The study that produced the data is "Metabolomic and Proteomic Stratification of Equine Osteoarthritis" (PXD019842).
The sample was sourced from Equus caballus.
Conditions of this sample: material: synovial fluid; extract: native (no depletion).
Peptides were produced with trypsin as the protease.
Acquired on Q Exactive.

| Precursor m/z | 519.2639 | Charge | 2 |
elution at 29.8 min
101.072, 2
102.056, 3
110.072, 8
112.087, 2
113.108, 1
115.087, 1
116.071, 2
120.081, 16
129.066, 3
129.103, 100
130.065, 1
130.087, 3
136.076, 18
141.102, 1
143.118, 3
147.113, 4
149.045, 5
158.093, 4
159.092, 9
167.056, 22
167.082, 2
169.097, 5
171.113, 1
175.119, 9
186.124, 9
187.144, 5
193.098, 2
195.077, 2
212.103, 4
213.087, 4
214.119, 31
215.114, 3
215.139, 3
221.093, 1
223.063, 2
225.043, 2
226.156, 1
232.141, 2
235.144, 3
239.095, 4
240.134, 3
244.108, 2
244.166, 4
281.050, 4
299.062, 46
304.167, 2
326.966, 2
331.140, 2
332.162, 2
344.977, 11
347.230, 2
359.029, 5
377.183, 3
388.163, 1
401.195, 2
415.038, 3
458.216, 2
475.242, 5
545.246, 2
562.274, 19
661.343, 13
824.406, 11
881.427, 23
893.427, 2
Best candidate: [+57.0215]-VGYVSGWGR
Certainty: 90%
Alternative assignments: none
PTMs: carbamidomethylation on the N-terminus
Elemental formula: C47H68N14O13
Monoisotopic mass: 1036.5090 Da
Explained intensity: 58%
Backbone bonds with an ion: 7 of 8
Taxon: Equus caballus
Residues whose order the peaks leave open: G6-W7
Interpreted peaks: 112.087 [imm(R-NH3)] | 129.103 [a1] | 136.076 [imm(Y)] | 158.093 [y1-NH3] | 159.092 [imm(W)] | 175.119 [y1] | 186.124 [a2] | 193.098 [GY-CO internal] | 214.119 [b2] | 215.114 [y2-NH3] | 221.093 [GY internal] | 232.141 [y2] | 244.108 [GW internal] | 331.140 [SGW internal] | 377.183 [b3] | 388.163 [SGWG internal] | 401.195 [y3-NH3] | 458.216 [y4-NH3] | 475.242 [y4] | 545.246 [y5-NH3] | 562.274 [y5] | 661.343 [y6] | 824.406 [y7] | 881.427 [y8]